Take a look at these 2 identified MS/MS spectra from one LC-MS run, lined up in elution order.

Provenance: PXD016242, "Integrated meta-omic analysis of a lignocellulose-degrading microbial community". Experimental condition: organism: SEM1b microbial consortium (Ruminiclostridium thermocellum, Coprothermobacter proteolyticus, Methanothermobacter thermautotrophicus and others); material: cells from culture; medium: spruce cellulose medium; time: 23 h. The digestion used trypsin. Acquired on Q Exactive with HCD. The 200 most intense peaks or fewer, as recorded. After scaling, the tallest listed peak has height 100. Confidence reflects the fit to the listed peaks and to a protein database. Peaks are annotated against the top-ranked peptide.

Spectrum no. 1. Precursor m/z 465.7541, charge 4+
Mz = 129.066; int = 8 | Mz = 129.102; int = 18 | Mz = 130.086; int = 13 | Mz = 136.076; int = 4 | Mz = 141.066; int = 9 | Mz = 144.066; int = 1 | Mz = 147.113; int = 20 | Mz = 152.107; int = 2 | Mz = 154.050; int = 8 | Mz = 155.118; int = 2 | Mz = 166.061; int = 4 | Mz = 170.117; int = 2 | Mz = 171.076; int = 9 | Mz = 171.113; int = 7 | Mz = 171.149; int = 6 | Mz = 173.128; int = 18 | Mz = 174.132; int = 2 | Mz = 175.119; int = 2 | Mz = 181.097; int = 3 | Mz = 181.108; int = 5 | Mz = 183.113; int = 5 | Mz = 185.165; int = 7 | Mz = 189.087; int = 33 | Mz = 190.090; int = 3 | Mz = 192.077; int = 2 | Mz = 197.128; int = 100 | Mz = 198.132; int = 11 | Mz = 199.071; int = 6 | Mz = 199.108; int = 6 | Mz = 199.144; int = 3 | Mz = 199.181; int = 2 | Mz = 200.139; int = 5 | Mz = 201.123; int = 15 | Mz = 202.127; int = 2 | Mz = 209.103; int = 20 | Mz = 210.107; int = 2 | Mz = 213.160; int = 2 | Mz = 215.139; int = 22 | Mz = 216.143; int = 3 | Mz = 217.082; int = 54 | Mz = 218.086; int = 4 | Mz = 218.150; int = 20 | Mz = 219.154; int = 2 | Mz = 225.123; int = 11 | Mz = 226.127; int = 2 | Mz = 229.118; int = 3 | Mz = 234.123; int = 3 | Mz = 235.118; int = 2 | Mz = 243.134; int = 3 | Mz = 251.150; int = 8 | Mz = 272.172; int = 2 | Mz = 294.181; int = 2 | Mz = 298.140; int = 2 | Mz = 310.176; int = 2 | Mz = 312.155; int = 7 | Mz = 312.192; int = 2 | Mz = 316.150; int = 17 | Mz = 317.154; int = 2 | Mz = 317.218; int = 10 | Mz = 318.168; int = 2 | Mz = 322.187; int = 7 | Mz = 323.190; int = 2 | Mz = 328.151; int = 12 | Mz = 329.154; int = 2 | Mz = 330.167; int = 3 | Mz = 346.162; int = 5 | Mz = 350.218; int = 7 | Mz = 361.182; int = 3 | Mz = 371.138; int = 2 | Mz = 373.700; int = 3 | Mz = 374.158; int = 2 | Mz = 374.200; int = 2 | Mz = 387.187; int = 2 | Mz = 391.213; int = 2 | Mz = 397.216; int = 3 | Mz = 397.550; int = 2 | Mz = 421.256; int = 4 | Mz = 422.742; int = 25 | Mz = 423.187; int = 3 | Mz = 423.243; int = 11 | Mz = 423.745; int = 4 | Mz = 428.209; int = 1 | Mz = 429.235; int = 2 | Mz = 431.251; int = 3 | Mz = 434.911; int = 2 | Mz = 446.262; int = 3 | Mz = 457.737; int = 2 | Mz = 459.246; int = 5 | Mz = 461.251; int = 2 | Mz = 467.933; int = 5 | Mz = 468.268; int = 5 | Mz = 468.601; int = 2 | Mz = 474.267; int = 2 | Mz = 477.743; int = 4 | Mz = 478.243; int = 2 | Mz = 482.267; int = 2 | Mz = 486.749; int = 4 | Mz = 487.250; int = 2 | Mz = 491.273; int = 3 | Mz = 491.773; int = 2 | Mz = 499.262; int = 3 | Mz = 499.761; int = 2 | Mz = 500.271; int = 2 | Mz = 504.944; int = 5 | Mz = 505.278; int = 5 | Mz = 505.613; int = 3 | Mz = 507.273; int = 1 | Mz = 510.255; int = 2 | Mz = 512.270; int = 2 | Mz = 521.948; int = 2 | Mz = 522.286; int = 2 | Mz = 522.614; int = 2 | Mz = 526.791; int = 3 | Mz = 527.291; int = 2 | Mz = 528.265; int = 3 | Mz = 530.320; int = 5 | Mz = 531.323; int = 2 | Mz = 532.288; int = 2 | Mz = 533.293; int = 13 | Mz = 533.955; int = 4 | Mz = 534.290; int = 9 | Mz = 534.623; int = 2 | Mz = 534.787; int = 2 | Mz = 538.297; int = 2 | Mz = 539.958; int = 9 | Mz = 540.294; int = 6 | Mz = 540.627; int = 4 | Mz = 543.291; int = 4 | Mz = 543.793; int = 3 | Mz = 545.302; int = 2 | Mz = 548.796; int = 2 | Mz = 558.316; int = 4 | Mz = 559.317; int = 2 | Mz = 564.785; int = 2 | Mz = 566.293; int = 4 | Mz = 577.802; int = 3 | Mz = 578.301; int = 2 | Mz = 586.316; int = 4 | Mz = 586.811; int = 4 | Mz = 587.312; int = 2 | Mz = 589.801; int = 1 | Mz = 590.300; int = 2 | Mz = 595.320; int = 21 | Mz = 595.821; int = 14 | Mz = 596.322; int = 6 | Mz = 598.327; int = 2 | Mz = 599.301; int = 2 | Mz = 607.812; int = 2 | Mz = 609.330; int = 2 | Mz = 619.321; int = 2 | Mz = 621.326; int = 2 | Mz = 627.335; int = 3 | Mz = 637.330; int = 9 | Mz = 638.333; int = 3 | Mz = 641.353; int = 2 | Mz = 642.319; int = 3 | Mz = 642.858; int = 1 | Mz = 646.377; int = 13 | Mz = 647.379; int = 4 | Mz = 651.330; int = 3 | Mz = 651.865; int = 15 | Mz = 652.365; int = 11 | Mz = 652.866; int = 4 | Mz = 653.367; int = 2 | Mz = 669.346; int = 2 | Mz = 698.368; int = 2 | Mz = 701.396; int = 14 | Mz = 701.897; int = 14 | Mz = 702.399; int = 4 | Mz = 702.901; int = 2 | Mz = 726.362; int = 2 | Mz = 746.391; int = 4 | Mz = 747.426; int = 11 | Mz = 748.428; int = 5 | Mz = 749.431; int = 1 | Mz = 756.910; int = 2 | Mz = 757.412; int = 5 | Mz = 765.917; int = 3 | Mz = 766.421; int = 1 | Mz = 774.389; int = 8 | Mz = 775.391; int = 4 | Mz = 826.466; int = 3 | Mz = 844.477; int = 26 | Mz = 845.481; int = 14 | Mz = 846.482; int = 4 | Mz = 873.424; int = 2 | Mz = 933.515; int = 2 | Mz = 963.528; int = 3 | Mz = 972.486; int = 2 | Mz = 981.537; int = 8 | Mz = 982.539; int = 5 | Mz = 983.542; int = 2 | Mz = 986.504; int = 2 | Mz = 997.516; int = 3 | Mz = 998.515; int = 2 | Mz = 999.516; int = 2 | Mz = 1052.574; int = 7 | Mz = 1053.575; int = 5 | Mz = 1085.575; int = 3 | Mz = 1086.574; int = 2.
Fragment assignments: y1-H2O+ (129.102); y1-NH3+ (130.086); y1+ (147.113); y2-H2O+ (200.139); y2-NH3+ (201.123); y2-NH3+ isotope (202.127); a2+ (215.139); a2+ isotope (216.143); y2+ (218.150); y2+ isotope (219.154); b2-H2O+ (225.123); b2-H2O+ isotope (226.127); b2+ (243.134); PTL-H2O internal (294.181); SEV-H2O internal (298.140); b3-H2O+ (312.155); PTL internal (312.192); SEV internal (316.150); SEV internal isotope (317.154); y3+ (317.218); IHA internal (322.187); IHA internal isotope (323.190); b3+ (330.167); HAH internal (346.162); VIH internal (350.218); SEVA internal (387.187); y11+++ (397.216); y11+++ isotope (397.550); VIHA internal (421.256); y8++ (422.742); y8++ isotope (423.243); y8++ 2nd isotope (423.745); y4-NH3+ (429.235); y12+++ (434.911); y4+ (446.262); IHAH internal (459.246); p-H2O++++ (461.251); y13+++ (467.933); y13+++ isotope (468.268); y13+++ 2nd isotope (468.601); y9-H2O++ (482.267); y9++ (491.273); y9++ isotope (491.773); y10++ (526.791); y10++ isotope (527.291); PTLSE internal (528.265); y5+ (533.293); y15+++ (539.958); y15+++ isotope (540.294); y15+++ 2nd isotope (540.627); y11-H2O++ (586.316); y11++ (595.320); y11++ isotope (595.821); y11++ 2nd isotope (596.322); b11++ (607.812); PTLSEV internal (627.335); y12-H2O++ (642.858); y6+ (646.377); y6+ isotope (647.379); y12++ (651.865); y12++ isotope (652.365); y12++ 2nd isotope (652.866); y12++ 3rd isotope (653.367); y13++ (701.396); y13++ isotope (701.897); y13++ 2nd isotope (702.399); y13++ 3rd isotope (702.901); y7+ (747.426); y7+ isotope (748.428); y7+ 2nd isotope (749.431); y14-H2O++ (756.910); y14++ (765.917); y14++ isotope (766.421); y8-H2O+ (826.466); y8+ (844.477); y8+ isotope (845.481); y8+ 2nd isotope (846.482); y9-H2O+ (963.528); y9+ (981.537); y9+ isotope (982.539); y9+ 2nd isotope (983.542); y10+ (1052.574); y10+ isotope (1053.575)
Best match: ELSEVIHAHPTLSEVAK
Certainty: 0.99
Bonds covered: 15 of 16 | Neutral mass: 1858.987 Da

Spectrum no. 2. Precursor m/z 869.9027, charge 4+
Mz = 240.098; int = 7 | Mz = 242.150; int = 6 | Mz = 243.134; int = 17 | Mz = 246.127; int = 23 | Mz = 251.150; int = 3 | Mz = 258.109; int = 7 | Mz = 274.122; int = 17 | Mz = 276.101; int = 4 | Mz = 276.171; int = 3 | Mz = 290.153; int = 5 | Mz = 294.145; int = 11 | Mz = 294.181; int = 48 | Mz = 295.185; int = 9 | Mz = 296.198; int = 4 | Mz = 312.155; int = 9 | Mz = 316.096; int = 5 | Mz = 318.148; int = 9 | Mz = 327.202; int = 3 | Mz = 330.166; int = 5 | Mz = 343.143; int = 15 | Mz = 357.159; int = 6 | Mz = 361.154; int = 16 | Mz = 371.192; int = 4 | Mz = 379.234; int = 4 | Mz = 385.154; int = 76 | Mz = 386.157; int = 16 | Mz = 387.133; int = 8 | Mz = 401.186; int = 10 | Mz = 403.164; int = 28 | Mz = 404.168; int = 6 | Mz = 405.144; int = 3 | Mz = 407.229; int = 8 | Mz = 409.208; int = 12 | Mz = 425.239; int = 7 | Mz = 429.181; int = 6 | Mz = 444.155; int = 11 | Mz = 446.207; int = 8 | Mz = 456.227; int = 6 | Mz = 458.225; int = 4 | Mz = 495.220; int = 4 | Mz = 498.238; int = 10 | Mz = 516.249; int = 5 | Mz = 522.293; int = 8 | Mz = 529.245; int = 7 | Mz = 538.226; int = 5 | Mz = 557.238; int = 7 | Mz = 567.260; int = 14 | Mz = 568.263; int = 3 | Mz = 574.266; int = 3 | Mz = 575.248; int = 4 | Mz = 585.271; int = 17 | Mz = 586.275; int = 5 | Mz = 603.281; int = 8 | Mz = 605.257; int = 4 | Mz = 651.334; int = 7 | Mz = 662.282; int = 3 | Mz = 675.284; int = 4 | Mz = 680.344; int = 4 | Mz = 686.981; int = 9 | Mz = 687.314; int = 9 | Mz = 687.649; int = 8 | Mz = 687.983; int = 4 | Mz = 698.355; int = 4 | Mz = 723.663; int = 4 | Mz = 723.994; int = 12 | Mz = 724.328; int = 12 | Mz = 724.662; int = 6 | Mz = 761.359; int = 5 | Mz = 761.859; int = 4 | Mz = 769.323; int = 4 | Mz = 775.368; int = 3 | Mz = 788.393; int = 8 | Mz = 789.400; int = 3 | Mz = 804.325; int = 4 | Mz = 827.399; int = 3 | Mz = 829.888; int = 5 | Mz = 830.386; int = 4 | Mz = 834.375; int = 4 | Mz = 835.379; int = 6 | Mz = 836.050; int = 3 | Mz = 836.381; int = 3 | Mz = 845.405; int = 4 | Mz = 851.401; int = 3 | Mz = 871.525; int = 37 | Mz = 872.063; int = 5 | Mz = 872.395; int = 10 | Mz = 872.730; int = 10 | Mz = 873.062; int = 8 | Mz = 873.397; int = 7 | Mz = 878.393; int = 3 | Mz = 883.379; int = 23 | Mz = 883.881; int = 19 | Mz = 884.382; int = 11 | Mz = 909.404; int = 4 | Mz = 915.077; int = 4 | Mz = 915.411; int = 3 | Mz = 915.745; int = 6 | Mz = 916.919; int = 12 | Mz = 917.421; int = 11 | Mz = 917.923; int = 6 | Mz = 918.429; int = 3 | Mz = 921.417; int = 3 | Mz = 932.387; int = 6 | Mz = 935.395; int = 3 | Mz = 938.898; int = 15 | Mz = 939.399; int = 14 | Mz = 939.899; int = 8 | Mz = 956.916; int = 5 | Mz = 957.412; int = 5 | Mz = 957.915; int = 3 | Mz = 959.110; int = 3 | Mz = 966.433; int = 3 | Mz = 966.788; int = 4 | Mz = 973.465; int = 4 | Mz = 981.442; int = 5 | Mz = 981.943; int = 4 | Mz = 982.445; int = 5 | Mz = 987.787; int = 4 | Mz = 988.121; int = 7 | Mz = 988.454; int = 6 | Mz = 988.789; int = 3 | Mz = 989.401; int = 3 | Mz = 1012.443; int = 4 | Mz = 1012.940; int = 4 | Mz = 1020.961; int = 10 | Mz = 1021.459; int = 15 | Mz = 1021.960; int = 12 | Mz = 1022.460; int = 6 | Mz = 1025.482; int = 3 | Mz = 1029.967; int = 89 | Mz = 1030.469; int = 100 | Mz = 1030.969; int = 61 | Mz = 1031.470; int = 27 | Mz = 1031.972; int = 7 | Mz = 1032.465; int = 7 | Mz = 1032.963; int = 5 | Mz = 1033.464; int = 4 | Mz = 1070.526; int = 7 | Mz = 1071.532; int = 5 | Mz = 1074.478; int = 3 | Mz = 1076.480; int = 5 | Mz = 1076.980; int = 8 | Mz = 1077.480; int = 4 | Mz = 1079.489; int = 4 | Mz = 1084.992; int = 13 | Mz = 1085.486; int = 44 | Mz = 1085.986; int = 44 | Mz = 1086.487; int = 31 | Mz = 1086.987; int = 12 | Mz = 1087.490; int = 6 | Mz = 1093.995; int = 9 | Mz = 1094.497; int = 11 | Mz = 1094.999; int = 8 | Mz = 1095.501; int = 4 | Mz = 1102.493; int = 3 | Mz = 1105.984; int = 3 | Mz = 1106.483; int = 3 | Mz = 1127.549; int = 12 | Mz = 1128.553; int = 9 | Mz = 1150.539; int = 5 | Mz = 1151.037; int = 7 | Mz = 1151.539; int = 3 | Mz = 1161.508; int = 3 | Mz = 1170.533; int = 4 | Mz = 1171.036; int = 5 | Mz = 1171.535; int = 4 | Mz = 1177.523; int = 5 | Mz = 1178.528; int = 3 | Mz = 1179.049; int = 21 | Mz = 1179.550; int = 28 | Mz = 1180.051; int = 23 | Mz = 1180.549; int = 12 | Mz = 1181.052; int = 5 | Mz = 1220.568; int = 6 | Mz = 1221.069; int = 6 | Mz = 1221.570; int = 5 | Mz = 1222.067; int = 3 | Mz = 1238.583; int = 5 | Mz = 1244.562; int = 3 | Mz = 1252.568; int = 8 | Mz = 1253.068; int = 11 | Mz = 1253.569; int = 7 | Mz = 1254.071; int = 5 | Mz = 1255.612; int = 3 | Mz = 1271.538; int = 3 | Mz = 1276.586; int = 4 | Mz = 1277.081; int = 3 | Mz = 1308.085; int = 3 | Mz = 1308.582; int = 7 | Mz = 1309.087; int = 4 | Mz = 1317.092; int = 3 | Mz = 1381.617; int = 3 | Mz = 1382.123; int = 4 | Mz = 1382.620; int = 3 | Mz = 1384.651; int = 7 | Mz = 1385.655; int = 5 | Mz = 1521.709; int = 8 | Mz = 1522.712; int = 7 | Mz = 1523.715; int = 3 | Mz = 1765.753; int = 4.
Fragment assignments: EQ-H2O internal (240.098); IQ internal (242.150); b2+ (243.134); IC[Carbamidomethyl]-CO internal (246.127); EQ internal (258.109); IC[Carbamidomethyl] internal (274.122); QM[Oxidation] internal (276.101); y2-H2O+ (276.171); y2+ (294.181); y2+ isotope (295.185); SLE-H2O internal (312.155); M[Oxidation]GI internal (318.148); SLE internal (330.166); C[Carbamidomethyl]LS-H2O internal (343.143); C[Carbamidomethyl]LS internal (361.154); LEQ internal (371.192); b3-H2O+ (385.154); HHE-H2O internal (386.157); EQM[Oxidation]-H2O internal (387.133); b3+ (403.164); HHE internal (404.168); EQM[Oxidation] internal (405.144); y3+ (409.208); QM[Oxidation]GI internal (446.207); SLEQ internal (458.225); HEID internal (495.220); b4-H2O+ (498.238); b4+ (516.249); y4+ (522.293); PESSH internal (538.226); b5-H2O+ (585.271); b5-H2O+ isotope (586.275); b5+ (603.281); y5+ (651.334); PESSHH internal (675.284); y18+++ (686.981); y18+++ isotope (687.314); y18+++ 2nd isotope (687.649); y18+++ 3rd isotope (687.983); b6-H2O+ (698.355); y13++ (761.359); y13++ isotope (761.859); y6+ (788.393); y6+ isotope (789.400); b7-H2O+ (827.399); y14++ (829.888); y14++ isotope (830.386); b22+++ (835.379); b7+ (845.405); y16++ (916.919); y16++ isotope (917.421); y16++ 2nd isotope (917.923); y16++ 3rd isotope (918.429); b8+ (973.465); y17++ (981.442); y17++ isotope (981.943); y17++ 2nd isotope (982.445); y26+++ (987.787); y26+++ isotope (988.121); y26+++ 2nd isotope (988.454); y26+++ 3rd isotope (988.789); y18-H2O++ (1020.961); y18-NH3++ (1021.459); y18-NH3++ isotope (1021.960); y18-NH3++ 2nd isotope (1022.460); y27+++ (1025.482); y18++ (1029.967); y18++ isotope (1030.469); y18++ 2nd isotope (1030.969); y18++ 3rd isotope (1031.470); y9+ (1070.526); y9+ isotope (1071.532); y19-H2O++ (1084.992); y19-NH3++ (1085.486); y19-NH3++ isotope (1085.986); y19-NH3++ 2nd isotope (1086.487); y19-NH3++ 3rd isotope (1086.987); y19++ (1093.995); y19++ isotope (1094.497); y19++ 2nd isotope (1094.999); y19++ 3rd isotope (1095.501); b9-H2O+ (1102.493); y10+ (1127.549); y10+ isotope (1128.553); y20++ (1150.539); y20++ isotope (1151.037); y20++ 2nd isotope (1151.539); y21-NH3++ (1170.533); y21-NH3++ isotope (1171.036); y21-NH3++ 2nd isotope (1171.535); b10+ (1177.523); b10+ isotope (1178.528); y21++ (1179.049); y21++ isotope (1179.550); y21++ 2nd isotope (1180.051); y21++ 3rd isotope (1180.549); y11-NH3+ (1238.583); b22++ (1252.568); b22++ isotope (1253.068); b22++ 2nd isotope (1253.569); b22++ 3rd isotope (1254.071); y11+ (1255.612); y23-NH3++ (1308.085); y23-NH3++ isotope (1308.582); y23-NH3++ 2nd isotope (1309.087); y12+ (1384.651); y12+ isotope (1385.655); y13+ (1521.709); y13+ isotope (1522.712); y13+ 2nd isotope (1523.715)
Best match: EIC[Carbamidomethyl]LSLEQM[Oxidation]GIQPESSHHEQGPGQHEIDFK
Certainty: 0.99
Bonds covered: 24 of 29 | Neutral mass: 3475.582 Da